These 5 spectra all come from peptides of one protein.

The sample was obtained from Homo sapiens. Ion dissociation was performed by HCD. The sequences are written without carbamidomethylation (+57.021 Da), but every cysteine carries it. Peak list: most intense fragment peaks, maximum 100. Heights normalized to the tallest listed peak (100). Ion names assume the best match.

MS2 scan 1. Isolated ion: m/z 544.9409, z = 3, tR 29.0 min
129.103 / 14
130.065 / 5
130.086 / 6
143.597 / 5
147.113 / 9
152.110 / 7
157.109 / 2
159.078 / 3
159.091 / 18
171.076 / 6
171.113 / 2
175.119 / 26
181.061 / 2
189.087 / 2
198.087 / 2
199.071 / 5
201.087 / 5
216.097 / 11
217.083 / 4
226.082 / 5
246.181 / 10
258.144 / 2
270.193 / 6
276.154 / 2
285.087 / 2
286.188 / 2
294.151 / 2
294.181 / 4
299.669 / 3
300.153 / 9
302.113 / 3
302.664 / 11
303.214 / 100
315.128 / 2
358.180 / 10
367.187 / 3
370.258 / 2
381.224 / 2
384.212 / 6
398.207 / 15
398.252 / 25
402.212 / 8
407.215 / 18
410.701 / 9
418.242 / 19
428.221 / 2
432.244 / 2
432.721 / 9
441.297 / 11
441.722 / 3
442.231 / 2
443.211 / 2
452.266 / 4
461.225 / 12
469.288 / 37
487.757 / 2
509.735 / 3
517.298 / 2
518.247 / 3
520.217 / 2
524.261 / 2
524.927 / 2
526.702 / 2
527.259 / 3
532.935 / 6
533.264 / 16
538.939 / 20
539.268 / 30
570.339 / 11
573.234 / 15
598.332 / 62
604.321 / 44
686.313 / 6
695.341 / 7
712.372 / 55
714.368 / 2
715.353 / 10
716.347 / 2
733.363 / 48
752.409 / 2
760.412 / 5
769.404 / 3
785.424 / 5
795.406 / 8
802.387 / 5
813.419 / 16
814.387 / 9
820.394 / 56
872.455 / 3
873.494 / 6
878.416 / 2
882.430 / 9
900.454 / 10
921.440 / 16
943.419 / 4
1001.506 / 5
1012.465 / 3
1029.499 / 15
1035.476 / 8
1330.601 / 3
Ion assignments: 303.214 y(2), 598.332 b(5), 820.394 y(6), 712.372 b(6), 733.363 y(5), 604.321 y(4), 469.288 b(4), 539.268 precursor-NH3 3+, 175.119 y(1), 398.252 b(3), 538.939 precursor-H2O 3+, 418.242 y(3), 159.091 Imm-W, 407.215 b(7) 2+, 813.419 b(7), 921.440 y(7), 1029.499 b(9), 398.207 b(7)-H2O 2+, 461.225 y(7) 2+, 570.339 a(5), 216.097 int NT, 441.297 a(4), 302.664 y(4) 2+, 358.180 y(5)-H2O 2+, 715.353 y(5)-H2O, 900.454 b(8), 410.701 y(6) 2+, 795.406 b(7)-H2O, 695.341 b(6)-NH3, 152.110 y(2) 2+, 171.076 int TS-H2O, 270.193 b(2), 785.424 a(7), 802.387 y(6)-H2O, 201.087 int AE, 1001.506 a(9), 199.071 int SE-H2O, 143.597 y(2)-NH3 2+, 452.266 b(4)-NH3, 217.083 int SE, 1330.601 b(11), 441.722 b(8)-H2O 2+, 299.669 b(5) 2+, 302.113 int WD, 367.187 y(5) 2+, 1012.465 b(9)-NH3, 872.455 a(8), 509.735 y(8)-NH3 2+, 518.247 y(8) 2+, 370.258 a(3), 198.087 int NT-H2O, 294.151 y(4)-NH3 2+, 442.231 int LQAE, 157.109 y(1)-H2O, 381.224 b(3)-NH3, 189.087 int TS, 286.188 y(2)-NH3, 315.128 int AEN
First choice: RLQAENTSEWDKR (confident, 99%)

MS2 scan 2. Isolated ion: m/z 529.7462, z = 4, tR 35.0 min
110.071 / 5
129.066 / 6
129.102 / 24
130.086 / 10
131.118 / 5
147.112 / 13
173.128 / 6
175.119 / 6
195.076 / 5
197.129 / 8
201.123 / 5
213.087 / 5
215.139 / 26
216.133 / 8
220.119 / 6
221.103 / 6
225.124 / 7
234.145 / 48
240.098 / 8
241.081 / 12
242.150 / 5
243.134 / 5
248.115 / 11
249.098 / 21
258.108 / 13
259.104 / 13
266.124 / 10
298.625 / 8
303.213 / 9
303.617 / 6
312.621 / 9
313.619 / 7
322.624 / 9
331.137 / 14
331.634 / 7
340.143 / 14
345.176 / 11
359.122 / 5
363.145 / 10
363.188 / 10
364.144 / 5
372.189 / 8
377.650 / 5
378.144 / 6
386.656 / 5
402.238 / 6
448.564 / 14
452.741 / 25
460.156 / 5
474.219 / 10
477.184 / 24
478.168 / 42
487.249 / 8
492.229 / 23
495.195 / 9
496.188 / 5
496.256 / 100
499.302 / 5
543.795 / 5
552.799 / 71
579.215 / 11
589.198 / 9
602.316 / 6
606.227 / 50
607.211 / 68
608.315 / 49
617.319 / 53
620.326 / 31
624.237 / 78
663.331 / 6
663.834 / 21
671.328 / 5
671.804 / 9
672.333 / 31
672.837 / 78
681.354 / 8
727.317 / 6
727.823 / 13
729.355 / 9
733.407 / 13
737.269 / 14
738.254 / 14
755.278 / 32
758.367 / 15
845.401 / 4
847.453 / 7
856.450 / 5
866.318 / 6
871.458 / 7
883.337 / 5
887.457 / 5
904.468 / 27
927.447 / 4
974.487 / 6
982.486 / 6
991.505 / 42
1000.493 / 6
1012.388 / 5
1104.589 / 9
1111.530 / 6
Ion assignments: 496.256 y(9) 2+, 624.237 b(5), 672.837 y(12)-NH3 2+, 552.799 y(10) 2+, 607.211 b(5)-NH3, 617.319 y(11) 2+, 606.227 b(5)-H2O, 608.315 y(11)-H2O 2+, 234.145 y(2), 991.505 y(9), 478.168 b(4)-NH3, 755.278 b(6), 620.326 y(5), 904.468 y(8), 215.139 int EL-CO, 452.741 y(8) 2+, 129.102 y(1)-H2O, 477.184 b(4)-H2O, 492.229 y(4), 249.098 b(2)-NH3, 737.269 b(6)-H2O, 738.254 b(6)-NH3, 733.407 y(6), 147.112 y(1), 258.108 int QE, 259.104 int SGN, 345.176 y(3)-H2O, 248.115 b(2)-H2O, 474.219 y(4)-H2O, 363.145 b(3)-NH3, 130.086 y(1)-NH3, 363.188 y(3), 266.124 b(2), 312.621 b(5) 2+, 495.195 b(4), 1104.589 y(10), 372.189 int LSGN, 681.354 y(12) 2+, 487.249 y(9)-H2O 2+, 216.133 y(2)-H2O, 240.098 int QE-H2O, 847.453 y(7), 225.124 int EL-H2O, 378.144 b(6) 2+, 173.128 int LS-CO, 303.617 b(5)-H2O 2+, 974.487 y(9)-NH3, 602.316 y(5)-H2O, 359.122 int NDE, 883.337 b(7), 243.134 int EL, 201.123 int LS, 110.071 Imm-H, 1012.388 b(8), 543.795 y(10)-H2O 2+
First choice: QHNDEMQELSGNIKEESK (confident, 99%)

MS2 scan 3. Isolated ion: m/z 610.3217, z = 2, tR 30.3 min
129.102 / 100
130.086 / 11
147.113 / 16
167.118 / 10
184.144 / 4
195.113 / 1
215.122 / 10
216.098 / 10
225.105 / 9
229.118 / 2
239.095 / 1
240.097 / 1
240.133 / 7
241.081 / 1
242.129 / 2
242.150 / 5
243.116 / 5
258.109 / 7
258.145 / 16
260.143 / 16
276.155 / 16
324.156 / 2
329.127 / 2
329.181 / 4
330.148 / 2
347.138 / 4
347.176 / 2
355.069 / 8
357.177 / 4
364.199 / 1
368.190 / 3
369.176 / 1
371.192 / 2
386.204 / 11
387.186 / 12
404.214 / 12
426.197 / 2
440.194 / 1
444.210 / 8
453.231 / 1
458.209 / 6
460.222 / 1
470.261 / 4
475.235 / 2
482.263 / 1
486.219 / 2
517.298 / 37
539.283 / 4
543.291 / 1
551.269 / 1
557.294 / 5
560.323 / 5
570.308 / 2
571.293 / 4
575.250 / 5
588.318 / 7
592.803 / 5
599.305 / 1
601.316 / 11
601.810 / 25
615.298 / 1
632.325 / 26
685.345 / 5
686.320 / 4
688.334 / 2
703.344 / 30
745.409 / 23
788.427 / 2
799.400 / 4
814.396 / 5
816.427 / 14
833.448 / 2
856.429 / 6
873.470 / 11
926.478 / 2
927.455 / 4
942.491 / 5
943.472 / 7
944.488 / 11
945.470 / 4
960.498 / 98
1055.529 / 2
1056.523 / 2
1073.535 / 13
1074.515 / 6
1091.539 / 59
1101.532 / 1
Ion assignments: 129.102 y(1)-H2O, 960.498 y(8), 1091.539 y(9), 517.298 y(4), 703.344 b(6), 632.325 y(5), 601.810 precursor-NH3 2+, 745.409 y(6), 258.145 y(2)-H2O, 260.143 b(2), 276.155 y(2), 147.113 y(1), 816.427 b(7), 1073.535 b(9), 387.186 y(3)-NH3, 404.214 y(3), 944.488 b(8), 601.316 precursor-H2O 2+, 873.470 y(7), 130.086 y(1)-NH3, 386.204 y(3)-H2O, 216.098 int SQ, 444.210 int SQID, 588.318 b(5), 258.109 int QE, 943.472 y(8)-NH3, 1074.515 y(9)-NH3, 458.209 b(4)-NH3, 560.323 a(5), 242.150 int QI, 942.491 y(8)-H2O, 243.116 b(2)-NH3, 329.181 int SQI, 686.320 b(6)-NH3, 571.293 b(5)-NH3, 799.400 b(7)-NH3, 470.261 int QIDL, 927.455 b(8)-NH3, 357.177 int QID, 347.138 int MSQ, 347.176 b(3), 926.478 b(8)-H2O, 371.192 int LQE, 242.129 b(2)-H2O, 229.118 int ID, 486.219 int DLQE, 330.148 b(3)-NH3, 475.235 b(4), 570.308 b(5)-H2O, 329.127 int MSQ-H2O, 460.222 int MSQI, 615.298 y(5)-NH3, 240.097 int QE-H2O, 364.199 y(6)-H2O 2+
First choice: KMSQIDLQEK (confident, 99%)

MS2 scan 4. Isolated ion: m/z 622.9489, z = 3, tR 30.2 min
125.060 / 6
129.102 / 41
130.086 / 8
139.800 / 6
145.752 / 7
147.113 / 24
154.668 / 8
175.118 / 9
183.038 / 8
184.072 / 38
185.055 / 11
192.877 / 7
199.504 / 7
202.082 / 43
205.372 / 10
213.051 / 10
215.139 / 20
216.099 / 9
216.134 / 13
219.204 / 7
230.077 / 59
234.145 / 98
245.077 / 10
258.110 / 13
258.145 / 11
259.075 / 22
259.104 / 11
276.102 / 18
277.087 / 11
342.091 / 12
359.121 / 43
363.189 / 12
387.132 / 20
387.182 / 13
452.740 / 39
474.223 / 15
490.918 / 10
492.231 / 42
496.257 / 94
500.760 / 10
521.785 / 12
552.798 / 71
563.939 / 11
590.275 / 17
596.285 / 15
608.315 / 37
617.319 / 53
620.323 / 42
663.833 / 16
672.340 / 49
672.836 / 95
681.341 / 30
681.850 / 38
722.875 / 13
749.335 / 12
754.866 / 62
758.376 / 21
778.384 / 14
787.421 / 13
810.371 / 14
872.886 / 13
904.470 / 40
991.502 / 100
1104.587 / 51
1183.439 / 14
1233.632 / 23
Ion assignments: 991.502 y(9), 234.145 y(2), 672.836 y(12)-NH3 2+, 496.257 y(9) 2+, 552.798 y(10) 2+, 754.866 y(13) 2+, 230.077 b(2), 617.319 y(11) 2+, 1104.587 y(10), 672.340 y(12)-H2O 2+, 202.082 a(2), 359.121 b(3), 492.231 y(4), 620.323 y(5), 129.102 y(1)-H2O, 904.470 y(8), 452.740 y(8) 2+, 608.315 y(11)-H2O 2+, 147.113 y(1), 1233.632 y(11), 259.075 int EM[Oxidation]-H2O, 276.102 int M[Oxidation]Q, 474.223 y(4)-H2O, 216.134 y(2)-H2O, 258.110 int QE, 363.189 y(3), 342.091 b(3)-NH3, 277.087 int EM[Oxidation], 258.145 int KE, 259.104 int SGN, 213.051 b(2)-NH3, 245.077 int DE, 130.086 y(1)-NH3
First choice: NDEM[Oxidation]QELSGNIKEESK (confident, 99%)

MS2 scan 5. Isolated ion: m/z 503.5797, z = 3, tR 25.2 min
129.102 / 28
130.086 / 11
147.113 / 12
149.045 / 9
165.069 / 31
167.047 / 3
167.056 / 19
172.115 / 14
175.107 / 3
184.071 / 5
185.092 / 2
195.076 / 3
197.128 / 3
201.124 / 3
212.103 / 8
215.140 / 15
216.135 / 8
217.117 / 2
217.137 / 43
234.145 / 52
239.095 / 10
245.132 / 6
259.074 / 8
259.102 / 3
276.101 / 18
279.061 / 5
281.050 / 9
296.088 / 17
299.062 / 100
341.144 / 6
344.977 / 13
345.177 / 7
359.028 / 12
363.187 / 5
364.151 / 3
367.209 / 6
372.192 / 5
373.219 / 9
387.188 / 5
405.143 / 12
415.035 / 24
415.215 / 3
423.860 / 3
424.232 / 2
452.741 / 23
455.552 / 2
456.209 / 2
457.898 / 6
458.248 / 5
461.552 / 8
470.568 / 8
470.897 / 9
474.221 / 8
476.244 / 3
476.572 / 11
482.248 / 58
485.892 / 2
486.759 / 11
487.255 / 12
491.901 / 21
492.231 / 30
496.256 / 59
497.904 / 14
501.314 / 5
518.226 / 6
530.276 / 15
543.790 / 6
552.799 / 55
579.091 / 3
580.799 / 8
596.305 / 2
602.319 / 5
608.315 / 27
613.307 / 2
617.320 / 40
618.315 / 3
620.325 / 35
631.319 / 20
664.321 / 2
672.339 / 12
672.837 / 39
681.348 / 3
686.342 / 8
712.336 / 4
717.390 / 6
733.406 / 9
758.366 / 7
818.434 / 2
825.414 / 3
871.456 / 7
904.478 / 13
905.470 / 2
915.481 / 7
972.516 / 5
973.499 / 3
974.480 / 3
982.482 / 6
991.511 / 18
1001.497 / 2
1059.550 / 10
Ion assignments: 496.256 y(9) 2+, 482.248 precursor-CH4SO 3+, 552.799 y(10) 2+, 234.145 y(2), 617.320 y(11) 2+, 672.837 y(12)-NH3 2+, 620.325 y(5), 492.231 y(4), 129.102 y(1)-H2O, 608.315 y(11)-H2O 2+, 452.741 y(8) 2+, 991.511 y(9), 276.101 b(2), 497.904 precursor-NH3 3+, 904.478 y(8), 487.255 y(9)-H2O 2+, 405.143 b(3), 147.113 y(1), 672.339 y(12)-H2O 2+, 130.086 y(1)-NH3, 733.406 y(6), 216.135 y(2)-H2O, 259.074 b(2)-NH3, 474.221 y(4)-H2O, 212.103 b(2)-CH4SO, 345.177 y(3)-H2O, 518.226 b(4), 341.144 b(3)-CH4SO, 543.790 y(10)-H2O 2+, 367.209 y(6) 2+, 363.187 y(3), 387.188 int KEE, 602.319 y(5)-H2O, 681.348 y(12) 2+, 259.102 int SGN, 201.124 int LS, 974.480 y(9)-NH3, 973.499 y(9)-H2O, 825.414 b(8)-CH4SO, 424.232 y(7) 2+, 217.117 y(2)-NH3
First choice: M[Oxidation]QELSGNIKEESK (confident, 99%)

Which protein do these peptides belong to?
Coiled-coil domain-containing protein 102B (CCDC102B, Q68D86).

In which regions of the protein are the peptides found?
QHNDEMQELSGNIKEESK (319-336), NDEMQELSGNIKEESK (321-336), MQELSGNIKEESK (324-336), RLQAENTSEWDKR (354-366), KMSQIDLQEK (410-419).

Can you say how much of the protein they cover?
Out of 513 residues, 41; that is 8%.